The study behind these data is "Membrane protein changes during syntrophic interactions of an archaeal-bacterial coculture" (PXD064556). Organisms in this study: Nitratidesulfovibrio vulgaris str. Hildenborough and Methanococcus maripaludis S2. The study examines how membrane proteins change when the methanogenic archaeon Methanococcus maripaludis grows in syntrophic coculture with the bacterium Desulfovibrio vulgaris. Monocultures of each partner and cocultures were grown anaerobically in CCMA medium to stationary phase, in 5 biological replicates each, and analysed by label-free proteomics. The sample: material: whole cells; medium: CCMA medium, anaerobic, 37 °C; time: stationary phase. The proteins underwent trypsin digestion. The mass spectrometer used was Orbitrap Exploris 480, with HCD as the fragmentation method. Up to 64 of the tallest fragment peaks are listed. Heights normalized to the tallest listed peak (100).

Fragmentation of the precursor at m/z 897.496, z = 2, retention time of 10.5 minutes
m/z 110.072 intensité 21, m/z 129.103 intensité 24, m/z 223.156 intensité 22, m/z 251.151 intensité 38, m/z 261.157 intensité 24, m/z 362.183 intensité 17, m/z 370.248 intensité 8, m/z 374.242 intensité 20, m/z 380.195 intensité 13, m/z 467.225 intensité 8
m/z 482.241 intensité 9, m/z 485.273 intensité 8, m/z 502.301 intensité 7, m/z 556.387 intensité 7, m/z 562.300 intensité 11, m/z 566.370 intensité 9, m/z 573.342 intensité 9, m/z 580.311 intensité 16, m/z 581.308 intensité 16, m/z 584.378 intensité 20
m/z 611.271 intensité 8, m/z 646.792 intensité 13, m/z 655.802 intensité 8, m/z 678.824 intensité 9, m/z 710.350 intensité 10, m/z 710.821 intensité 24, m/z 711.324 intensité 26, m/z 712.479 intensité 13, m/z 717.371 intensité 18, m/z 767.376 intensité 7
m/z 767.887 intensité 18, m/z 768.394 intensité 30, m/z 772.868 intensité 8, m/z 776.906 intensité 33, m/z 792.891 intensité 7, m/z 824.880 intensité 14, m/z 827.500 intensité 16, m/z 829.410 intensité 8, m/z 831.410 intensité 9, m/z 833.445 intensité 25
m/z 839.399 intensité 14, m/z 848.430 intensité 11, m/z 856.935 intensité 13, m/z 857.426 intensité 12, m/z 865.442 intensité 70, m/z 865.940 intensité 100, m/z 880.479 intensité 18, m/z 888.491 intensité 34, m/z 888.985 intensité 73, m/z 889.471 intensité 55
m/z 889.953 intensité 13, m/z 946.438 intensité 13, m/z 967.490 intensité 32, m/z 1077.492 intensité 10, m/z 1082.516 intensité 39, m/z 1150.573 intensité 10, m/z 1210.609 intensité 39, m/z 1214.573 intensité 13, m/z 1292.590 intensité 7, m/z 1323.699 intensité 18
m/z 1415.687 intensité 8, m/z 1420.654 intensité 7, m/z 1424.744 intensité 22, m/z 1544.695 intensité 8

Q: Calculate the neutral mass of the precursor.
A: A neutral mass of 1792.977 Da follows from (m/z − 1.00728) × 2.

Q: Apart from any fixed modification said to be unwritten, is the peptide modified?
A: No, nothing to report.

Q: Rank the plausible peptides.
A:
1) KIQTLKDKEEVYGSR, 99%

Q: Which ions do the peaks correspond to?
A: 370.248 b3+ | 482.241 y4+ | 556.387 a5+ | 566.370 b5-H2O+ | 581.308 y5+ | 584.378 b5+ | 710.350 y6+ | 712.479 b6+ | 767.887 y13-H2O++ | 768.394 y13-NH3++ | 776.906 y13++ | 827.500 b7+ | 833.445 y14++ | 839.399 y7+ | 888.491 parent-H2O++ | 888.985 parent-NH3++ | 967.490 y8+ | 1082.516 y9+ | 1210.609 y10+ | 1323.699 y11+ | 1424.744 y12+
Looks chimeric with: HLESLHNDM(ox)QAQLNK (2+), giving 251.151 b2+ | 261.157 y2+ | 374.242 y3+ | 380.195 b3+ | 467.225 b4+ | 502.301 y4+ | 573.342 y5+ | 580.311 b5+ | 717.371 b6+ | 831.410 b7+ | 848.430 y7+ | 946.438 b8+